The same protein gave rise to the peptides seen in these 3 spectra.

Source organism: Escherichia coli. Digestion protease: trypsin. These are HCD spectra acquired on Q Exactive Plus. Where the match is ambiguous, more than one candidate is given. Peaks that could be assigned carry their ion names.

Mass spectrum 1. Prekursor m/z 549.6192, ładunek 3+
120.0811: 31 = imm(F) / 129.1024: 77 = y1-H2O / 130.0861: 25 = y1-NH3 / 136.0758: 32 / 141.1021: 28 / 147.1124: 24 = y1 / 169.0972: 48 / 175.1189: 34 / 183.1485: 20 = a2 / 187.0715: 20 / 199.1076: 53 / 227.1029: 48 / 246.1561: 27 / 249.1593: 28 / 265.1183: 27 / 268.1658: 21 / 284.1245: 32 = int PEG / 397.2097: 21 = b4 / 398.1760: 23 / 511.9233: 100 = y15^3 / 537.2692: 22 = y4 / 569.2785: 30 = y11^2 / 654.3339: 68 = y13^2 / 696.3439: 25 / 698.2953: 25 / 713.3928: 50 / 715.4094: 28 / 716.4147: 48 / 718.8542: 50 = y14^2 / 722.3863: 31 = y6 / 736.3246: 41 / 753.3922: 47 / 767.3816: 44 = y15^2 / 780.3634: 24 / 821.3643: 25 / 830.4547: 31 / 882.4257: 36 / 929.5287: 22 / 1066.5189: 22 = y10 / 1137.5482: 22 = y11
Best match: IPEGLAGGTEGKFNEK (99%)

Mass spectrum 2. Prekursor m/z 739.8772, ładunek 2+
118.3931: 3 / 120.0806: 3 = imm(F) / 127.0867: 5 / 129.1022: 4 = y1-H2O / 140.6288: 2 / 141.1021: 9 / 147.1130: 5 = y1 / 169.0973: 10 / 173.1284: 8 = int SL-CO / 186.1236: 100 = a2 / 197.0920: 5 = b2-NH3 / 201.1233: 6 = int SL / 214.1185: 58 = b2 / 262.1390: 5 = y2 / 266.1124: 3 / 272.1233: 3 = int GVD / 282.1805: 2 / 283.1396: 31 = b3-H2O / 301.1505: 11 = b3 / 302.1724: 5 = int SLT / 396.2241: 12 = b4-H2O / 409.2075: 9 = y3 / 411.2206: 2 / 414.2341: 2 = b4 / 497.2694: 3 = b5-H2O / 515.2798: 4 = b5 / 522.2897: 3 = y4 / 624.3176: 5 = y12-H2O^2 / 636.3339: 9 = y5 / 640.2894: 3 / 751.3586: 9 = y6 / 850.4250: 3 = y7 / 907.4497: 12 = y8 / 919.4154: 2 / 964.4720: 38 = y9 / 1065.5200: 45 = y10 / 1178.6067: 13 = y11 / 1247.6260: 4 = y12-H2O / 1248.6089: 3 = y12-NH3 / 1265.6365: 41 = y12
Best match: NVSLTGGVDNLFDK (99%)

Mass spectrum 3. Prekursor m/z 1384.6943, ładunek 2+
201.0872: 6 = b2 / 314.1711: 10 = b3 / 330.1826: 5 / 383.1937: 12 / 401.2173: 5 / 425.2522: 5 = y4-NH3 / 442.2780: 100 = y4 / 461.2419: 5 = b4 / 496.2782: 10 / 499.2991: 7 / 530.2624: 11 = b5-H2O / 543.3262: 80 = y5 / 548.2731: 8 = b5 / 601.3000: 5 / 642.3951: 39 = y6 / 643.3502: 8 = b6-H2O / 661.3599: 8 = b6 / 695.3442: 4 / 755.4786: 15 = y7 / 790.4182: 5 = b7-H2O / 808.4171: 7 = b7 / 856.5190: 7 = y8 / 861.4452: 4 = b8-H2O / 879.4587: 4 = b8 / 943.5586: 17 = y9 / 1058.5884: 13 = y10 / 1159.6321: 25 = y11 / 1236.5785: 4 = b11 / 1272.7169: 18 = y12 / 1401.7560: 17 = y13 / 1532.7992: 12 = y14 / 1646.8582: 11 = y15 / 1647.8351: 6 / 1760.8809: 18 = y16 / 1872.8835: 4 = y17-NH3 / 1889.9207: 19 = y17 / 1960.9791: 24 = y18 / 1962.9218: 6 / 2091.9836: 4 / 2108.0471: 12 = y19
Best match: AEIFSLFAENNMELTDSTIVTPGLR (99%)

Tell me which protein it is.
Ferrienterobactin receptor (fepA, P05825).

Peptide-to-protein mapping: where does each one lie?
IPEGLAGGTEGKFNEK (339-354), AEIFSLFAENNMELTDSTIVTPGLR (429-453), NVSLTGGVDNLFDK (690-703).

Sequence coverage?
The peptides include 55 of the 746 residues of the protein (7%).